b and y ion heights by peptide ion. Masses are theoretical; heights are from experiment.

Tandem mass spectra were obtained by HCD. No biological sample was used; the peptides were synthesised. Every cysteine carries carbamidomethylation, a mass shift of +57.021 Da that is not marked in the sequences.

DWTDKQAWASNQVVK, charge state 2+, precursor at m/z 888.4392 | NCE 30
{147.113, 372} y1,{246.181, 427} y2,{302.114, 599} b2,{345.250, 166} y3
{473.308, 118} y4,{629.849, 407} y11²⁺,{674.383, 464} y6,{716.318, 318} b12²⁺
{737.886, 425} y13²⁺,{745.420, 688} y7,{765.852, 159} b13²⁺,{774.342, 436} b6
{830.926, 480} y14²⁺,{845.379, 428} b7,{931.500, 804} y8,{1002.537, 1000} y9
{1031.458, 156} b8,{1102.495, 161} b9,{1130.595, 743} y10,{1258.690, 151} y11
{1373.717, 167} y12

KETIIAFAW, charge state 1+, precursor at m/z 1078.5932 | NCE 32
{205.097, 367} y1,{258.145, 975} b2,{359.193, 392} b3,{472.277, 1000} b4
{585.361, 731} b5,{656.398, 799} b6,{803.466, 724} b7,{874.503, 555} b8

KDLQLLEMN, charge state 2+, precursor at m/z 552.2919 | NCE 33
{133.061, 1000} y1,{243.140, 168} b4²⁺,{244.129, 81} b2,{264.101, 367} y2
{299.682, 10} b5²⁺,{356.224, 69} b6²⁺,{357.213, 100} b3,{393.144, 33} y3
{485.272, 89} b4,{486.265, 73} b8²⁺,{506.228, 19} y4,{598.356, 232} b5
{711.440, 145} b6,{840.483, 243} b7,{971.523, 198} b8

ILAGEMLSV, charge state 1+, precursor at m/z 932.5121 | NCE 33
{118.086, 29} y1,{205.118, 337} y2,{227.175, 1000} b2,{298.213, 320} b3
{318.202, 104} y3,{355.234, 215} b4,{449.243, 71} y4,{484.277, 799} b5
{615.317, 949} b6,{728.401, 95} b7

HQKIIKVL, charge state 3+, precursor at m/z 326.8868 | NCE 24
{132.102, 626} y1,{197.614, 61} b3²⁺,{231.170, 121} y2,{236.678, 52} y4²⁺
{254.156, 608} b4²⁺,{266.125, 858} b2,{293.220, 228} y5²⁺,{310.698, 92} b5²⁺
{357.268, 25} y6²⁺,{359.265, 526} y3,{374.745, 782} b6²⁺,{394.220, 688} b3
{421.297, 29} y7²⁺,{424.279, 911} b7²⁺,{472.349, 1000} y4,{507.304, 166} b4
{585.433, 88} y5,{620.388, 260} b5,{748.483, 28} b6

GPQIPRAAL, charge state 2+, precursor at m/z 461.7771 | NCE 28
{132.102, 32} y1,{155.081, 110} b2,{203.139, 5} y2,{264.169, 8} y5²⁺
{283.140, 248} b3,{325.193, 6} b6²⁺,{396.224, 84} b4,{396.230, 84} b8²⁺
{430.277, 17} y4,{433.266, 100} y8²⁺,{527.330, 1000} y5,{640.414, 349} y6
{649.378, 4} b6,{720.415, 10} b7,{768.473, 278} y7,{791.452, 30} b8

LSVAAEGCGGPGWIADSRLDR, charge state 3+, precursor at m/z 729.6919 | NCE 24
{175.119, 58} y1,{201.123, 117} b2,{300.192, 90} b3,{323.685, 27} y5²⁺
{371.229, 107} b4,{416.717, 22} y7²⁺,{442.266, 42} b5,{473.259, 36} y8²⁺
{571.309, 39} b6,{628.330, 27} b7,{643.336, 69} y11²⁺,{646.363, 58} y5
{671.847, 85} y12²⁺,{700.357, 265} y13²⁺,{780.373, 212} y14²⁺,{788.361, 6} b8
{808.884, 1000} y15²⁺,{873.405, 691} y16²⁺,{908.923, 810} y17²⁺,{944.442, 712} y18²⁺
{993.976, 142} y19²⁺,{1037.492, 108} y20²⁺,{1242.557, 8} b13

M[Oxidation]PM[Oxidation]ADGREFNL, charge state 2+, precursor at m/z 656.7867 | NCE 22
{132.102, 55} y1,{245.095, 344} b2,{246.145, 276} y2,{392.131, 176} b3
{393.213, 55} y3,{460.684, 22} b8²⁺,{463.168, 161} b4,{522.256, 35} y4
{534.218, 191} b9²⁺,{534.743, 447} y9²⁺,{578.195, 133} b5,{583.269, 466} y10²⁺
{591.239, 1000} b10²⁺,{678.357, 24} y5,{735.378, 307} y6,{791.317, 52} b7
{850.405, 344} y7,{920.360, 64} b8,{921.442, 463} y8,{1067.428, 164} b9
{1068.478, 457} y9,{1165.531, 119} y10